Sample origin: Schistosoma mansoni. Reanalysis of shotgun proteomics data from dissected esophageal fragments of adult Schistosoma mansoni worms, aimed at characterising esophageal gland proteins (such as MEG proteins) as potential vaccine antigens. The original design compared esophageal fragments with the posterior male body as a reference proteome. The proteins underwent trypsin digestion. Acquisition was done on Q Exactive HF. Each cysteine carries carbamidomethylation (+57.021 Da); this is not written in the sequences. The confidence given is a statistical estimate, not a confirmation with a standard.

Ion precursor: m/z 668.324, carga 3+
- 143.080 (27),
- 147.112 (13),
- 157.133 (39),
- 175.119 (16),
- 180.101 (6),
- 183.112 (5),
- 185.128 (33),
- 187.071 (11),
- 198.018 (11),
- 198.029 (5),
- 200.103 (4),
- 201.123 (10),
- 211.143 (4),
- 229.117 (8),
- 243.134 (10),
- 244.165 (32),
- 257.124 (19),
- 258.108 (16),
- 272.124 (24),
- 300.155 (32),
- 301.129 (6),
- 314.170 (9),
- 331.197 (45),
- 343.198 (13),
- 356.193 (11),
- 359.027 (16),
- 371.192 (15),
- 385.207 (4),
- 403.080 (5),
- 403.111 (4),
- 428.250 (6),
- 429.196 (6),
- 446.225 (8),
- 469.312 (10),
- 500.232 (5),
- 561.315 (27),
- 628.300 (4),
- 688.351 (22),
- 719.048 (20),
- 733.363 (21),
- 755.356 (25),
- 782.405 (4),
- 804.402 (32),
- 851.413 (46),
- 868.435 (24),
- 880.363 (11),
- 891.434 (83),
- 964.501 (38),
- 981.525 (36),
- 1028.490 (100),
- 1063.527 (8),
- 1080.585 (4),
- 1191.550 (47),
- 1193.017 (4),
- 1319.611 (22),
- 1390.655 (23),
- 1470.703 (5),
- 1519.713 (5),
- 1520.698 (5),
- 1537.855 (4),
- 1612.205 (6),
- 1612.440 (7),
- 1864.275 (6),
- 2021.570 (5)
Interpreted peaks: {"175.119": "y1", "561.315": "y4", "733.363": "y6", "804.402": "y7", "891.434": "y8", "446.225": "y8²⁺", "1028.490": "y9", "1191.550": "y10", "1319.611": "y11", "1390.655": "y12", "185.128": "b2", "300.155": "b3", "371.192": "b4", "157.133": "a2", "343.198": "a4", "187.071": "int. AD", "200.103": "int. AQ", "243.134": "int. LE", "258.108": "int. ADA", "301.129": "int. YH", "314.170": "int. ALE", "385.207": "int. ALEA", "429.196": "int. DALE"}
Best hit: IADALEAQYHSAGDCIIR (prob. 99%)
Molecular formula: C85H135N25O29S
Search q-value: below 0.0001
Taxon: Schistosoma mansoni
Likely also present: AANVLLSYSGDVK, charge 2, m/z 668.86; its peaks: b2 143.080, y1 147.112, b3 257.124, b4 356.193, y7 755.356, y8 868.435, y9 981.525, y10 1080.585